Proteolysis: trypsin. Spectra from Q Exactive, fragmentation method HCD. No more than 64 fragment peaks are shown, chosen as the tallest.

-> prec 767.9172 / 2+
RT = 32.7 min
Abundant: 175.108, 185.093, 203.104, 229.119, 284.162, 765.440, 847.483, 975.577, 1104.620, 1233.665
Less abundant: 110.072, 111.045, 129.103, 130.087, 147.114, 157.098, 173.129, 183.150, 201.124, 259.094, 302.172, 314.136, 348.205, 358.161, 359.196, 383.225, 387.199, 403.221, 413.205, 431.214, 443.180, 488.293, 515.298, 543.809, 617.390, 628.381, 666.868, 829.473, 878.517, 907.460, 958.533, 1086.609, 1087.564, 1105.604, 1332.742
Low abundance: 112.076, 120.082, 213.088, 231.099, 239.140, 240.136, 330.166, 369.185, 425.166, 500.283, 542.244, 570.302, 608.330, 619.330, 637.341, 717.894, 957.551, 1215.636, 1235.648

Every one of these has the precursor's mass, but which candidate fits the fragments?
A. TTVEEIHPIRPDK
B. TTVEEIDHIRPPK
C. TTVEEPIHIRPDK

Candidate C. The b and y ion matches total 15 for A, 10 for B and 18 for C.

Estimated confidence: secure
Peak assignments: 147.114 y1; 359.196 y3; 515.298 y4; 628.381 y5; 765.440 y6; 383.225 y6^2; 878.517 y7; 975.577 y8; 488.293 y8^2; 1104.620 y9; 1233.665 y10; 1332.742 y11; 666.868 y11^2; 203.104 b2; 302.172 b3; 431.214 b4; 907.460 b8; 637.341 b11^2; 129.103 y1-H2O; 130.087 y1-NH3; 957.551 y8-H2O; 1086.609 y9-H2O; 543.809 y9-H2O^2; 1215.636 y10-H2O; 608.330 y10-H2O^2; 185.093 b2-H2O; 284.162 b3-H2O; 413.205 b4-H2O; 542.244 b5-H2O; 175.108 a2; 403.221 a4; 173.129 int(TV-CO); 201.124 int(TV); 213.088 int(PD); 229.119 int(VE); 231.099 int(EE-CO); 259.094 int(EE); 330.166 int(TVE); 348.205 int(PIH); 358.161 int(VEE); 617.390 int(PIHIR); 110.072 immonium H